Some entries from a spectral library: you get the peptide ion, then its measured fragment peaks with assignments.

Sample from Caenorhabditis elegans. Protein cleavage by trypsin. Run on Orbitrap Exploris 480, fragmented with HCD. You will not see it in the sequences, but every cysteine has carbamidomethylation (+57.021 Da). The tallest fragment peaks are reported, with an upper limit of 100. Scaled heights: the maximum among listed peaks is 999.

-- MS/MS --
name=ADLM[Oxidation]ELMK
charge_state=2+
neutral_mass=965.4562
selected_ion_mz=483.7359
#peak_mz	I	label
120.0803	349
129.1017	202	y1-H2O
130.0856	152	y1-NH3
136.0751	999
141.0650	334
147.1120	338	y1
156.2573	46
159.0757	200	a2
175.1179	69
178.0864	47
187.0703	184	b2
201.1227	137
207.1115	351
215.1380	74
235.1066	151
260.1955	79
278.1511	88	y2
283.1425	70
300.1606	74	b3
374.9609	46
388.1059	44
390.1679	126	LM[Oxidation]E internal
390.7026	153	y6²⁺
391.2388	56	y3
472.2372	72
520.2758	169	y4
541.2567	75
545.3250	89
603.3144	124	y5-CH4SO
644.3943	73
654.3171	77
655.3319	88
667.3145	229	y5
668.3081	62
716.4042	180
731.4306	402
780.3908	249	y6
802.4686	179
831.4198	97	y7-CH4SO
895.4173	148	y7
Estimated probability: 99%

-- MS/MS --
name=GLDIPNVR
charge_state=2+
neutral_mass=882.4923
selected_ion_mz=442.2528
#peak_mz	I	label
120.0800	80
129.1014	40
130.0853	18
136.0750	18
143.1171	716	a2
147.1117	23
171.1118	268	b2
173.1270	11
175.1178	90	y1
183.1119	12
185.1635	15
187.1444	11
197.1273	11
199.1787	34
201.1222	141	LD-CO internal
212.1012	48	PN internal
214.1536	25
229.1163	33	LD internal
243.1440	52	y4²⁺
274.1871	18	y2
286.1380	472	b3
296.1342	12
311.1701	26	PNV internal
353.2154	14
371.2234	25
388.2268	21	y3
433.2505	15	parent-H2O²⁺
451.2231	16
468.2542	85	y4-NH3
485.2802	999	y4
487.2709	14
504.7107	11
598.3636	235	y5
658.3850	28
696.3620	19	y6-NH3
713.3897	510	y6
Estimated probability: 99%

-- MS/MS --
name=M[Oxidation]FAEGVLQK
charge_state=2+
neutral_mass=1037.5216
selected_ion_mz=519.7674
#peak_mz	I	label
120.0801	971	immonium F
129.1015	531	y1-H2O
130.0856	268	y1-NH3
136.0751	185
139.9684	65
143.0813	180
143.1173	144
147.1120	561	y1
157.1328	148
158.0947	70
159.0908	111
165.1009	236
166.0611	70
170.0601	76
173.0931	71
173.1276	292
175.0862	111
175.1182	267
185.1653	94
186.0882	68
200.1016	103
201.1228	123
203.1172	373
221.1268	135
229.0958	145
231.1118	92	b2-CH4SO
240.1332	131
242.1484	185	LQ internal
244.1387	195
249.1230	110
257.1595	137	y2-H2O
258.1119	73
258.1423	370	y2-NH3
267.1140	999	a2
270.1789	66	GVL internal
274.1184	76
275.1705	315	y2
276.1326	205
281.9780	63
295.1101	277	b2
302.1497	175	b3-CH4SO
366.1458	275	b3
388.2542	236	y3
404.7397	80
442.2569	71
451.2443	274
456.2938	165
470.2565	85
478.7593	80
479.2546	104
487.7658	675	parent-CH4SO²⁺
505.2688	206
511.2546	130	parent-NH3²⁺
544.3422	369	y5
569.3777	133
587.2793	197	b6-CH4SO
651.2823	87	b6
655.3713	90	y6-H2O
673.3854	431	y6
674.3793	145
674.5149	76
690.3397	86
691.3531	222
697.4311	267
700.3610	193	b7-CH4SO
704.8290	93
705.3450	97
744.4224	788	y7
762.3867	502
789.4085	101
891.4889	187	y8
896.5275	91
901.4726	335
1016.5261	79
Estimated probability: 99%

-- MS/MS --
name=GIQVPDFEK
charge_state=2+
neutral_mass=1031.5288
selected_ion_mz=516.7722
#peak_mz	I	label
120.0801	97	immonium F
129.1016	100	y1-H2O
130.0858	38	y1-NH3
136.0753	76
141.1015	12
143.1171	999	a2
145.0597	14
147.1118	83	y1
154.2706	12
155.1177	14
169.1321	18
171.1120	299	b2
173.1275	10
175.1172	50
182.1284	51
183.1118	104
183.1481	18
185.1638	104
187.1428	29
188.1388	31
200.1378	176	QV-CO internal
201.1227	32
210.1229	32
211.1073	19
213.0858	106	PD internal
213.1584	35
214.1578	13
215.1384	24
228.1327	78	QV internal
229.1157	16
235.1113	11
242.1492	28	IQ internal
245.1277	11
248.1603	13
258.1437	35	y2-H2O
263.1052	12
271.1756	21	a3
274.1801	11
276.1540	63	y2
277.1165	27	FE internal
281.1589	15	b3-H2O
299.1699	352	b3
318.1535	181	y5²⁺
332.1562	22
360.1538	70	PDF internal
369.1857	15
398.2380	20	b4
417.2170	41
422.7119	150	y7-H2O²⁺
423.2198	208	y3
423.9026	11
431.2282	14
441.1958	17
443.1902	15
457.2448	10
460.7684	15
461.1999	31
462.2869	14
465.4022	11
489.1940	150	PDFE internal
499.2736	15
507.2059	27
507.7673	19	parent-H2O²⁺
529.2656	13
538.2471	63	y4
588.2687	32
597.2958	13
602.3558	12
617.2878	38	y5-H2O
618.3130	13
635.2997	959	y5
696.3672	22
698.3082	21
704.4273	17
716.3510	28	y6-H2O
734.3674	312	y6
736.3489	16
801.4375	19
819.4379	98
821.4559	14
822.4434	15
833.4153	20
844.4198	51	y7-H2O
845.4008	195	y7-NH3
862.4237	114	y7
932.5239	28
Estimated probability: 99%

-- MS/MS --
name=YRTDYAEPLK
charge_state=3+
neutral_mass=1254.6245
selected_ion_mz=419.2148
#peak_mz	I	label
120.0801	490
129.1017	349	y1-H2O
130.0859	144	y1-NH3
131.0808	87
136.0750	859	immonium Y
136.0868	75
143.1175	88
147.1124	350	y1
155.0813	54
171.1124	181
173.1279	148
175.1179	185
177.1011	57
179.1269	96	y3²⁺
180.6549	42
183.0753	48
183.1138	50
183.1488	127	PL-CO internal
200.1017	56
201.1232	54
211.1435	107	PL internal
260.1965	118	y2
268.6274	69	b4²⁺
298.9921	54
303.1426	91	b2-NH3
320.1700	66	b2
331.1956	124
334.6443	77
335.1465	109
336.1588	196
357.2481	483	y3
363.1720	58
371.6796	60
396.4897	47
407.5124	56
432.2428	57
468.2768	212	y4-H2O
486.2921	49	y4
497.2420	61
500.1477	47
503.2823	49
507.2719	74
521.2117	315
536.2444	623	b4
557.3257	172	y5
582.3354	52
583.9293	56
610.3288	204
668.2685	276
699.3041	300	b5
725.2974	999
742.3503	56	a6
770.3469	180	b6
831.4329	71
Estimated probability: 99%

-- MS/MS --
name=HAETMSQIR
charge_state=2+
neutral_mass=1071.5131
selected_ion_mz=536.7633
#peak_mz	I	label
120.0797	145
125.4056	101
129.1012	133
135.6441	99
136.0752	218
175.1182	281	y1
181.1074	384	a2
209.1023	912	b2
245.0769	92
249.0964	272
265.1195	134
293.1103	133
320.1336	174	b3-H2O
336.1288	148
355.2781	95
389.1547	179
407.1650	331
419.3226	105
481.0075	98
527.7533	227	parent-H2O²⁺
735.3745	378	y6
864.4193	880	y7
935.4572	999	y8
Estimated probability: 98%